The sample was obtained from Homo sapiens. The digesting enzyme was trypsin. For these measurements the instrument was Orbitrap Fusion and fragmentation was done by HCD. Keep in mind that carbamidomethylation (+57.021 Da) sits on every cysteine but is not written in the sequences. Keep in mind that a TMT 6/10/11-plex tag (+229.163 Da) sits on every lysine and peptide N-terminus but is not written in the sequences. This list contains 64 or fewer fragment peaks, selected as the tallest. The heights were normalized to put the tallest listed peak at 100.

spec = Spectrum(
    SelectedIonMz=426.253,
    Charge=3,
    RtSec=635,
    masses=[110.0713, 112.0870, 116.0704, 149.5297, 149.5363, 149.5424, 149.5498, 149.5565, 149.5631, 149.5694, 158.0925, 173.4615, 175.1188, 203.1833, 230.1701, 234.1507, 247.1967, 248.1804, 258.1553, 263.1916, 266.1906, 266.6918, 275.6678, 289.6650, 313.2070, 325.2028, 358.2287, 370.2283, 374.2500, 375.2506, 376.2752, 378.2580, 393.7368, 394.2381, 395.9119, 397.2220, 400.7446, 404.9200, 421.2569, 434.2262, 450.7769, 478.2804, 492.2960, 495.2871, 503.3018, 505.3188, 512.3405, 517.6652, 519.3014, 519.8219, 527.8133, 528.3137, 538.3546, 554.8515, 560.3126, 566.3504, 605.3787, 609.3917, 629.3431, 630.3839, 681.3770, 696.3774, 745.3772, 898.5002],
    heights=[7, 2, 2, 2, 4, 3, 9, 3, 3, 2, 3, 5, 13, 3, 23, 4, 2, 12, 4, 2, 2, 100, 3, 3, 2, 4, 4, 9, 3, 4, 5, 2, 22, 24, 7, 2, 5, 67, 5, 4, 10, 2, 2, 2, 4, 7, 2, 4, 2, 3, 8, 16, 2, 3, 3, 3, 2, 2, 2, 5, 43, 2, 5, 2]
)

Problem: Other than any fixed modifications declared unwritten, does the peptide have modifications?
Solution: Yes. To report: oxidation on M1.

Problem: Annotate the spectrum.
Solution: y1 +R = 175.1188, y2²⁺ +K = 266.6918, y6²⁺ = 450.7769, b2 +M(+15.99)G = 434.2262, b5 +PVD = 745.3772, y1-NH3 = 158.0925, b2-CH4SO = 370.2283, b4-CH4SO = 566.3504, b5-CH4SO = 681.3770, precursor-CH4SO³⁺ = 404.9200, R-NH3 immonium = 112.0870, cleaved tag = 230.1701

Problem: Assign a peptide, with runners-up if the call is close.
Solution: {"M(+15.99)GPVDKR": 0.95}

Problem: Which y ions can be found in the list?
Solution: y1, y2 and y6.

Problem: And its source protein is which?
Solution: 3-phosphoinositide-dependent protein kinase 1 (PDPK1, O15530), residues 460 to 466.

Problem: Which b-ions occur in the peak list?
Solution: b2 and b5.